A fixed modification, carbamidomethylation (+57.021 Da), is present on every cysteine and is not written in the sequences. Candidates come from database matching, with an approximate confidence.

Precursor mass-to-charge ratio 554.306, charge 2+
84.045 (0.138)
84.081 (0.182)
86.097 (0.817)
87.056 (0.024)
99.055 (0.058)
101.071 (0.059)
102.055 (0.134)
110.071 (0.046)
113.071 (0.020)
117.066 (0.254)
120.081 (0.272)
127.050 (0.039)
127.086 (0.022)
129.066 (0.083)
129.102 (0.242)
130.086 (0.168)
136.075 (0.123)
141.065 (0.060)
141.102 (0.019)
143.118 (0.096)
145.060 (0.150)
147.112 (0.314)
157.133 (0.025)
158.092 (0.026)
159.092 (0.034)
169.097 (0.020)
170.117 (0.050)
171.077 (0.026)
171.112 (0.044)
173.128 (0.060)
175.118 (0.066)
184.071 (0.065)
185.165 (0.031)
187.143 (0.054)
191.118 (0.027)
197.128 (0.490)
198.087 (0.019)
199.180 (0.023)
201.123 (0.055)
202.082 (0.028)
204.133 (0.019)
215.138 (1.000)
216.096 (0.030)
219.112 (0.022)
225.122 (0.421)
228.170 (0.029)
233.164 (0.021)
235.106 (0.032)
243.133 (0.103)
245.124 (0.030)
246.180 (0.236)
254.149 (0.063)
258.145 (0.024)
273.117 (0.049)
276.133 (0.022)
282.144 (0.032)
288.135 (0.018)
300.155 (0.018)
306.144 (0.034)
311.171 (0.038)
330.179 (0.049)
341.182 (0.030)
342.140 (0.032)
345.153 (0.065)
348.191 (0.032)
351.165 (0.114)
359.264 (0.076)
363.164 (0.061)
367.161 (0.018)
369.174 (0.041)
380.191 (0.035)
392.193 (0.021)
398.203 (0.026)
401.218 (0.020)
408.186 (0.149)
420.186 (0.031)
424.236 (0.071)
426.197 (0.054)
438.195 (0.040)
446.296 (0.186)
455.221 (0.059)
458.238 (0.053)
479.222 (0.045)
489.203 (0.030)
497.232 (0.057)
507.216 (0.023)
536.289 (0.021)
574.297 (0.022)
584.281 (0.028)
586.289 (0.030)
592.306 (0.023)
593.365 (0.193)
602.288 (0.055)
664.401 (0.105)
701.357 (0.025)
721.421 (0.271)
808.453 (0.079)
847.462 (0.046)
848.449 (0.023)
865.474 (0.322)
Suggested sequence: ELGSGAFSIVK - high
Molecular formula: C50H82N12O16
Explained intensity: 75%
Measured neutral mass: 1106.597 Da
Stretches of unproven order: E1-L2
Assigned peaks:
* 84.045 = imm. E-H2O
* 84.081 = imm. K-NH3
* 86.097 = imm. L/I
* 101.071 = internal GA-CO
* 102.055 = a1
* 117.066 = internal GS-CO
* 120.081 = imm. F
* 127.050 = internal GS-H2O
* 129.066 = internal GA
* 129.102 = y1-H2O
* 130.086 = y1-NH3
* 143.118 = internal LG-CO
* 145.060 = internal GS
* 147.112 = y1
* 171.112 = internal LG
* 173.128 = internal SI-CO
* 184.071 = internal GSG-H2O
* 191.118 = internal AF-CO
* 198.087 = internal SGA-H2O
* 201.123 = internal SI
* 202.082 = internal GSG
* 215.138 = a2
* 216.096 = internal SGA
* 219.112 = internal AF
* 225.122 = b2-H2O
* 228.170 = y2-H2O
* 235.106 = internal FS
* 243.133 = b2
* 246.180 = y2
* 258.145 = internal LGS
* 273.117 = internal GSGA
* 276.133 = internal GAF
* 282.144 = b3-H2O
* 288.135 = internal AFS-H2O
* 300.155 = b3
* 306.144 = internal AFS
* 330.179 = internal FSI-H2O
* 348.191 = internal FSI
* 359.264 = y3
* 363.164 = internal SGAF
* 369.174 = b4-H2O
* 424.236 = y9-H2O++
* 426.197 = b5-H2O
* 446.296 = y4
* 497.232 = b6-H2O
* 593.365 = y5
* 664.401 = y6
* 721.421 = y7
* 808.453 = y8
* 847.462 = y9-H2O
* 848.449 = y9-NH3
* 865.474 = y9

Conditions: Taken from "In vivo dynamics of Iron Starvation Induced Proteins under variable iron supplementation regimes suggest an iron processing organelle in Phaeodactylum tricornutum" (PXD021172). Sample species: Phaeodactylum tricornutum. The sample: material: cells. Proteins were cut into peptides with trypsin. Source instrument: Q Exactive Plus.